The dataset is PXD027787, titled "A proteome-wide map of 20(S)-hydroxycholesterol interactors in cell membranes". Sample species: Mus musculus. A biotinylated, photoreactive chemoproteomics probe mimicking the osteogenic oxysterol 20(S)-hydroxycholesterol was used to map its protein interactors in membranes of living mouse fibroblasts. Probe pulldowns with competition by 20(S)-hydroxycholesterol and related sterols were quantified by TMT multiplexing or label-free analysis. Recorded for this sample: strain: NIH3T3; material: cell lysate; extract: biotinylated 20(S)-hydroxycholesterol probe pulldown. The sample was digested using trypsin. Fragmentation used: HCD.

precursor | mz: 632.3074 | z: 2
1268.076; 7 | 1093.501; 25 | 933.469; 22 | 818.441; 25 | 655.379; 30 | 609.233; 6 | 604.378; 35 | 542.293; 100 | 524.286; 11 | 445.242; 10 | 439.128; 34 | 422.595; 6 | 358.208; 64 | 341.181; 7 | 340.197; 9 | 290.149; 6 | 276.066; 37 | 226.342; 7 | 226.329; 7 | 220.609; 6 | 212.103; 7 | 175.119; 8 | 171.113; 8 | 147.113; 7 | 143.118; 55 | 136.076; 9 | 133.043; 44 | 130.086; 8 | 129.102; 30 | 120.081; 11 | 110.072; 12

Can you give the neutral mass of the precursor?
The neutral mass is 1262.600 Da, from (m/z − 1.00728) × 2.

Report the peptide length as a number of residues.
It has 11 residues.

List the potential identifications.
GIC(+57.02)DYLPSPNK
Confidence: 0.99

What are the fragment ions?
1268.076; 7 unassigned | 1093.501; 25 y9 | 933.469; 22 y8 | 818.441; 25 y7 | 655.379; 30 y6 | 609.233; 6 b5 | 604.378; 35 unassigned | 542.293; 100 y5 | 524.286; 11 y5-H2O | 445.242; 10 y4 | 439.128; 34 internal-C(+57.02)DY | 422.595; 6 unassigned | 358.208; 64 y3 | 341.181; 7 y3-NH3 | 340.197; 9 y3-H2O | 290.149; 6 unassigned | 276.066; 37 internal-C(+57.02)D | 226.342; 7 unassigned | 226.329; 7 unassigned | 220.609; 6 unassigned | 212.103; 7 internal-PN | 175.119; 8 unassigned | 171.113; 8 b2 | 147.113; 7 y1 | 143.118; 55 a2 | 136.076; 9 imm(Y) | 133.043; 44 imm(C(cam)) | 130.086; 8 y1-NH3 | 129.102; 30 y1-H2O | 120.081; 11 unassigned | 110.072; 12 unassigned

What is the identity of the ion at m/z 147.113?
The annotation at m/z 147.113 is y1, which stands for the last residue (K), charge 1+.

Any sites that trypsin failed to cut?
No site was missed.

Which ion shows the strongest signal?
The peak at m/z 542.293 is y5: the last 5 residues (PSPNK), charge 1+.

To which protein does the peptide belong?
Ankyrin repeat and LEM domain-containing protein 2 (Ankle2, Q6P1H6), residues 259 to 269.